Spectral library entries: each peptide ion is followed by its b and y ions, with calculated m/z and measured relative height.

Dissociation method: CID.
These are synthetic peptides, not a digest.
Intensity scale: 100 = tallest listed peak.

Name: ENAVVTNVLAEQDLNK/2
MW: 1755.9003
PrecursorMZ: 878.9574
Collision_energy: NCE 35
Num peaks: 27
261.16 3 y_2
315.13 7 b_3
374.24 6 y_3
414.20 11 b_4
489.27 22 y_4
513.27 11 b_5
614.31 5 b_6
617.33 33 y_5
728.36 10 b_7
746.37 59 y_6
757.41 2 y_14^2+
817.41 100 y_7
827.43 34 b_8
930.49 95 y_8
940.51 33 b_9
1011.55 20 b_10
1029.56 25 y_9
1140.59 18 b_11
1143.60 35 y_10
1244.65 83 y_11
1268.65 15 b_12
1343.72 71 y_12
1383.68 6 b_13
1442.78 8 y_13
1496.76 10 b_14
1513.82 4 y_14
1610.80 7 b_15

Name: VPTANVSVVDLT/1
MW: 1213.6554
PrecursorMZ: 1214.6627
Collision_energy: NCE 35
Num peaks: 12
483.26 50 b_5
582.32 33 b_6
633.35 4 y_6
669.36 19 b_7
732.41 4 y_7
768.43 51 b_8
846.46 4 y_8
867.49 45 b_9
917.49 1 y_9
982.52 100 b_10
1095.60 96 b_11
1115.59 4 y_11

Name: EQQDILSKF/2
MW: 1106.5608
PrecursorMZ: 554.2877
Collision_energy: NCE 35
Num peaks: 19
166.09 32 y_1
258.11 8 b_2
294.18 32 y_2
304.19 2 y_5^2+
381.21 77 y_3
386.17 6 b_3
425.74 14 y_7^2+
471.75 98 b_8^2+
489.77 14 y_8^2+
494.30 100 y_4
501.19 6 b_4
607.38 14 y_5
614.28 12 b_5
722.41 23 y_6
727.36 13 b_6
814.39 17 b_7
850.47 23 y_7
942.49 30 b_8
978.53 2 y_8

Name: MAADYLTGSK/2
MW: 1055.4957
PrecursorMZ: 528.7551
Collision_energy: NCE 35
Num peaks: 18
203.08 19 b_2
234.14 1 y_2
274.12 10 b_3
291.17 6 y_3
389.15 10 b_4
392.21 13 y_4
427.72 3 y_8^2+
463.23 3 y_9^2+
505.30 16 y_5
552.21 6 b_5
665.30 7 b_6
668.36 21 y_6
766.34 4 b_7
783.39 28 y_7
823.37 2 b_8
854.43 100 y_8
910.40 2 b_9
925.46 35 y_9